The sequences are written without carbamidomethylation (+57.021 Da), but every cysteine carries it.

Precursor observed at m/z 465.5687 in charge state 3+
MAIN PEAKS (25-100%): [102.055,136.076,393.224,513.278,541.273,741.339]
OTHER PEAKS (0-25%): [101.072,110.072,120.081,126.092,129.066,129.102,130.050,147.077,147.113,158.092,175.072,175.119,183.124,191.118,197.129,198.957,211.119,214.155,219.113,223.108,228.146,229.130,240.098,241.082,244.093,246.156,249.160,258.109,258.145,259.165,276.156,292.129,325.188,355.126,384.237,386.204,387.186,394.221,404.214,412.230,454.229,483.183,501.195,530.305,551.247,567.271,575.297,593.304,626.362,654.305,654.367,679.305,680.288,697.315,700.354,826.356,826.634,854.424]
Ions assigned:
b5: 541.273
E immonium: 102.055
Y immonium: 136.076
a5: 513.278
y6: 741.339
y5: 654.305
y1-H2O: 129.102
b4: 412.230
b4-H2O: 394.221
b2: 228.146
Q immonium: 101.072
y3-NH3: 387.186
y2: 276.156
y2-H2O: 258.145
y1: 147.113
y3-H2O: 386.204
b2-NH3: 211.119
a4: 384.237
y7: 854.424
y3: 404.214
Ranked matches: {"RAPSELSSYQEK": "very strong"}
Calculated mass: 1393.6838 Da
Matched intensity: 51%
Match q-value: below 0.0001
Protein's organism: Schistosoma mansoni

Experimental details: Sample source (organism): Schistosoma mansoni. Experimental condition: material: esophageal fragment; time: adult, 45 days after mouse infection. Digestion of the proteins employed trypsin.